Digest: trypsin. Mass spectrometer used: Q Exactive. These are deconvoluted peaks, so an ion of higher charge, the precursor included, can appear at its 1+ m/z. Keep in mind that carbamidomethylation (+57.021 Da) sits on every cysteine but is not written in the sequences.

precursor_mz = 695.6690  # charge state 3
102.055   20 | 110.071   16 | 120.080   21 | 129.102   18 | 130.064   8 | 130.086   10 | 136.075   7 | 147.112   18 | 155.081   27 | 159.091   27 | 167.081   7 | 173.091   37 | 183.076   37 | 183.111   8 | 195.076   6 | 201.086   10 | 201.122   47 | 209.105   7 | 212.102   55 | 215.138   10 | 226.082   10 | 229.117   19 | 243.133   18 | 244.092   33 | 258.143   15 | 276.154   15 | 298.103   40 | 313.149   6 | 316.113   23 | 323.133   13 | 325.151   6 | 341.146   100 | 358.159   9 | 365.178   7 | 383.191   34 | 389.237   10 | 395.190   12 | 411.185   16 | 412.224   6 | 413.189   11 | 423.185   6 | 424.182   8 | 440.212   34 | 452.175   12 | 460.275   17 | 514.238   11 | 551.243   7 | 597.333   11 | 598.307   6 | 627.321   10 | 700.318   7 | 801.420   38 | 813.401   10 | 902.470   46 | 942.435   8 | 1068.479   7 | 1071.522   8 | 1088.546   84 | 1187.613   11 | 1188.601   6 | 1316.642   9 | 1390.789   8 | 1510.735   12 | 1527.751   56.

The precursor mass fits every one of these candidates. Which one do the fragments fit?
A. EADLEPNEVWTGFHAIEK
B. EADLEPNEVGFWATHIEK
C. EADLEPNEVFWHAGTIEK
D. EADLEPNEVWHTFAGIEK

Choice A, EADLEPNEVWTGFHAIEK.

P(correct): 0.99
Marked peaks:
102.055	a1
110.071	imm(H)
120.080	imm(F)
129.102	y1-H2O
130.086	y1-NH3
147.112	y1
159.091	imm(W)
173.091	a2
183.076	b2-H2O
201.086	b2
201.122	int. DL-CO
212.102	int. PN
215.138	int. LE-CO
226.082	int. NE-H2O
229.117	int. DL
243.133	int. LE
244.092	int. NE
258.143	y2-H2O
276.154	y2
298.103	b3-H2O
316.113	b3
323.133	int. EPN-H2O
341.146	int. EPN
358.159	int. DLE
389.237	y3
411.185	b4-H2O
413.189	int. GFHA
440.212	int. PNEV
460.275	y4
597.333	y5
801.420	y7
902.470	y8
1071.522	y9-NH3
1088.546	y9
1187.613	y10
1510.735	y13-NH3
1527.751	y13